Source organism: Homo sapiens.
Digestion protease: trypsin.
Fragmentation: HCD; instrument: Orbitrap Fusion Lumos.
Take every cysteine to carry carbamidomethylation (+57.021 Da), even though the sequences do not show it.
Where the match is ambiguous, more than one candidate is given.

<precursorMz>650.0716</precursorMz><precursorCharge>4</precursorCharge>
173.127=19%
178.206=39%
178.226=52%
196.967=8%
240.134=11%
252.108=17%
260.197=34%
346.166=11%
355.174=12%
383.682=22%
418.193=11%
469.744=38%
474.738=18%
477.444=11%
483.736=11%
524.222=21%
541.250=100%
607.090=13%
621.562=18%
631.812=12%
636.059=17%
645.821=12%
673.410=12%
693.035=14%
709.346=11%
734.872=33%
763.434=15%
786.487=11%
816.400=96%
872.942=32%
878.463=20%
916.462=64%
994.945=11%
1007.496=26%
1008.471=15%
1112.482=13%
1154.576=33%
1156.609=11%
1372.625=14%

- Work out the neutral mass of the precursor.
  A neutral mass of 2596.257 Da follows from (m/z − 1.00728) × 4.

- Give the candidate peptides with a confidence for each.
  1. HNGTGGK(gg)SIYGEKFEDENFILK 99%

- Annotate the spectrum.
  y2 +LK at 260.197 | y6 at 763.434 | y7 +D at 878.463 | y8 +E at 1007.496 | y9 +F at 1154.576 | y12++ +GEK at 734.872 | y13++ +Y at 816.400 | y14++ +I at 872.942 | y15++ +S at 916.462 | b2 +HN at 252.108 | b6 at 524.222 | b7++ +K(gg) at 383.682 | b9++ +SI at 483.736 | b8-H2O++ at 418.193 | b9-H2O++ at 474.738 | p-NH3++++ at 645.821

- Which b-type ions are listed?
  b2, b6, b7 and b9.

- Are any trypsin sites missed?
  The count is 1, after K13.

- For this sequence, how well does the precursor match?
  The mass error is +0.6 ppm, as the calculated m/z is 650.0712.